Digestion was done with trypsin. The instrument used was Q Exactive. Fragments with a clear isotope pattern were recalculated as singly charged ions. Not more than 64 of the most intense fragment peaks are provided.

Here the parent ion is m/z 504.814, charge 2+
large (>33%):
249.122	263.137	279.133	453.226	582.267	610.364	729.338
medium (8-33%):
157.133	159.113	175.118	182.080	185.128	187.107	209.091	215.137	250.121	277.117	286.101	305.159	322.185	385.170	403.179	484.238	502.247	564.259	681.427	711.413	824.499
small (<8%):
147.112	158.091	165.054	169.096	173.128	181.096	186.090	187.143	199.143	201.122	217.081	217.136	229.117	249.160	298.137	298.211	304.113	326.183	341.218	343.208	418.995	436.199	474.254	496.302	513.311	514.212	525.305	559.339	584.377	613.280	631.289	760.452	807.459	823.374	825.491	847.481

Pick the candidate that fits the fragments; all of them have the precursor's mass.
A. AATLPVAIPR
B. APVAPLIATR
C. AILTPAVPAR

Choice C (AILTPAVPAR). b and y ion matches: 1 for A, 2 for B and 8 for C.

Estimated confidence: high, 99%
Identified fragments:
175.12	y1
343.21	y3
513.31	y5
610.36	y6
711.41	y7
824.50	y8
185.13	b2
298.21	b3
158.09	y1-NH3
326.18	y3-NH3
157.13	a2
496.30	p-NH3²⁺